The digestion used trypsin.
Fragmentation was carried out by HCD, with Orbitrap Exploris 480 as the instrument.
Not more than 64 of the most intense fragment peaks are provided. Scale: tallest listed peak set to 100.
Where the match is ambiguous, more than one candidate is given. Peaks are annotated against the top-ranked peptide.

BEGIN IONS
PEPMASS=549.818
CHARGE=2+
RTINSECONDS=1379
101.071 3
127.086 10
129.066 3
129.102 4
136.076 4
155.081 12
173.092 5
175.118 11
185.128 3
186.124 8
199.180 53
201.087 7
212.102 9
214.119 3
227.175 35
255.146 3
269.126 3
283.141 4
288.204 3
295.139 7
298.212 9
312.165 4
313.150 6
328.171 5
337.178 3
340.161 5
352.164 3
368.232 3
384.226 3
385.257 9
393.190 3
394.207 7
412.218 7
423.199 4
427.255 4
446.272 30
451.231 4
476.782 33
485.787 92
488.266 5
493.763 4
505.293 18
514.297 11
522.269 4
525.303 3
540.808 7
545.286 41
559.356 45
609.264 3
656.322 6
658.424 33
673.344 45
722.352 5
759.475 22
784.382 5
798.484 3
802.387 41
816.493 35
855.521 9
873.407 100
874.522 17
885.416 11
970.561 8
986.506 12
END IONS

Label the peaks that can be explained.
y1 +R at 175.118; y2 +L at 288.204; y4 +GT at 446.272; y5 +I at 559.356; y6 +V at 658.424; y7 +T at 759.475; y8 +G at 816.493; y10 +PG at 970.561; y10²⁺ at 485.787; y11²⁺ +G at 514.297; b2 +AG at 129.066; b4 +PG at 283.141; b5 +G at 340.161; y8-H2O at 798.484; y10-H2O²⁺ at 476.782; y11-H2O²⁺ at 505.293; b6-H2O at 423.199; b7-H2O at 522.269; a2 at 101.071; a4 at 255.146; a5 at 312.165; prec-H2O²⁺ at 540.808; int(GP-CO) at 127.086; int(GP) at 155.081; int(GPG) at 212.102; int(GPGG) at 269.126; int(PGGT) at 313.150; int(PGGTV) at 412.218; int(PGGTVI) at 525.303

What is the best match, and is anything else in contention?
{"AGPGGTVIGTLR": 0.99}
Likely also present: LLAEQGCPLR [z=2] - b2 at 227.175; b3 at 298.212; y3 at 385.257; b4 at 427.255; y4 at 488.266; y5 at 545.286; y6 at 673.344; y7 at 802.387; y9 at 986.506